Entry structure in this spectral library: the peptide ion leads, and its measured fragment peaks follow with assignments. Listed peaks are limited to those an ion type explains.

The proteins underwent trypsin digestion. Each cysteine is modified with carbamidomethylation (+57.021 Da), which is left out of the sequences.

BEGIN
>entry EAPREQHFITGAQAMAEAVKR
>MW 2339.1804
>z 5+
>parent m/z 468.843
m/z	rel_int	Annotation
101.0712	262	imm. Q
104.0531	210	imm. M
110.0713	329	imm. H
120.0809	1000	imm. F
129.0658	154	internal-GA
173.0919	248	a2
175.0899	438	internal-AM-CO
175.1186	535	y1
183.0763	163	b2-H2O
200.1028	164	internal-AQ
201.0866	203	b2
203.0845	289	internal-AM
292.6791	188	y5-H2O²⁺
303.2133	226	y2
337.2020	663	y6²⁺
402.2809	186	y3
402.7230	433	y7²⁺
415.6968	468	b7-H2O²⁺
424.7024	377	b7²⁺
438.2413	609	y8²⁺
473.3187	740	y4
489.2330	516	b8-H2O²⁺
493.2637	182	y9-H2O²⁺
493.7576	704	y9-NH3²⁺
498.2358	410	b8²⁺
545.7721	324	b9-H2O²⁺
554.7785	216	b9²⁺
602.3610	526	y5
608.3088	226	y12-NH3²⁺
624.8087	583	b11-H2O²⁺
633.8156	410	b11²⁺
669.3342	249	b12²⁺
673.3986	942	y6
804.4392	170	y7
830.3886	233	b7-H2O
848.3975	249	b7
END
Confidence in the match: 99%

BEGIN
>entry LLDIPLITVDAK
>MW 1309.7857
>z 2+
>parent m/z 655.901
m/z	rel_int	Annotation
129.1020	97	y1-H2O
130.0860	40	y1-NH3
147.1125	74	y1
183.1488	87	internal-IP-CO
187.0706	30	internal-DA
187.1434	26	internal-IT-CO
197.1279	24	internal-IT-H2O
199.1799	567	a2
200.1386	35	y2-H2O
201.1228	177	y2-NH3
211.1435	164	internal-IP
215.1388	109	internal-IT
218.1493	81	y2
227.1747	322	b2
229.1174	53	internal-LD
316.1487	28	y3-NH3
324.2272	114	internal-IPL
326.1706	26	internal-DIP
333.1758	80	y3
342.2012	1000	b3
425.2733	65	internal-PLIT
427.2897	97	internal-LITV
428.7586	49	y8²⁺
429.2327	26	internal-ITVD
432.2434	61	y4
439.2532	42	internal-LDIP
524.3435	41	a5
533.2909	178	y5
552.3364	32	b5
639.3699	126	internal-PLITVD
646.3744	123	y6
759.4561	50	y7
838.5017	36	y8-H2O
856.5106	947	y8
969.5952	62	y9
1084.6204	219	y10
END
Confidence in the match: 99%

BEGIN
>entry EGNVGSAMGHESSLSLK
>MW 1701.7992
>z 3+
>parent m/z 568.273
m/z	rel_int	Annotation
104.0530	116	imm. M
110.0714	431	imm. H
129.1021	819	y1-H2O
130.0862	165	y1-NH3
147.1127	509	y1
159.0760	620	a2
169.0604	421	b2-H2O
187.0706	165	b2
198.0870	116	internal-GSA-H2O
216.0976	93	internal-GSA
260.1054	101	internal-AMG
283.1030	697	b3-H2O
301.1131	165	b3
347.2283	130	y3
382.1710	99	b4-H2O
450.7415	317	y8²⁺
544.7729	424	y10²⁺
580.2914	375	y11²⁺
623.8063	165	y12²⁺
634.3765	139	y6
652.3173	1000	y13²⁺
763.4164	292	y7
957.4973	470	y9
1088.5385	126	y10
END
Confidence in the match: 99%

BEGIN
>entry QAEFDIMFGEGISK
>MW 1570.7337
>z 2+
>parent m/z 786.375
m/z	rel_int	Annotation
101.0712	109	a1
102.0551	204	imm. E
120.0807	769	imm. F
129.1021	268	y1-H2O
130.0861	112	y1-NH3
147.1126	219	y1
172.1077	416	a2
182.0920	335	b2-H2O
183.0760	310	b2-NH3
187.0709	97	internal-GE
200.1024	443	b2
201.1225	174	internal-IS
216.1335	135	y2-H2O
229.1177	91	internal-DI
234.1442	509	y2
244.0923	104	internal-GEG
263.1023	154	internal-FD
277.1175	91	internal-EF
311.1344	237	b3-H2O
312.1182	417	b3-NH3
329.1448	374	b3
347.2280	106	y3
357.1752	80	internal-GEGI
374.1346	176	internal-EFD-H2O
376.1856	74	internal-FDI
391.1598	86	internal-FGEG
392.1437	213	internal-EFD
404.2494	498	y4
459.1855	127	b4-NH3
533.2931	181	y5
573.2277	371	b5-H2O
574.2117	440	b5-NH3
590.3127	699	y6
686.3109	138	b6-H2O
687.2967	113	b6-NH3
737.3808	866	y7
777.3665	379	precursor-H2O²⁺
817.3512	90	b7-H2O
868.4208	1000	y8
981.5041	367	y9
1096.5322	426	y10
1207.5081	160	b11-H2O
1243.6003	347	y11
1372.6425	196	y12
END
Confidence in the match: 99%

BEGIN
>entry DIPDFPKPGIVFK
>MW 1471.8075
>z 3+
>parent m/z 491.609
m/z	rel_int	Annotation
120.0808	248	imm. F
129.1022	245	y1-H2O
130.0861	71	y1-NH3
147.1126	122	y1
185.0918	35	internal-PD-CO
201.1230	1000	a2
213.0867	369	internal-PD
213.1584	21	internal-IV
226.1546	111	internal-PK
229.1183	43	b2
294.1809	133	y2
330.7061	27	y6²⁺
360.1550	99	internal-PDF
367.2339	43	internal-PGIV
393.2487	26	y3
415.5719	66	y11³⁺
443.2802	81	y8²⁺
516.8148	91	y9²⁺
574.3262	72	y10²⁺
622.8533	162	y11²⁺
660.4069	289	y6
885.5522	167	y8
END
Confidence in the match: 99%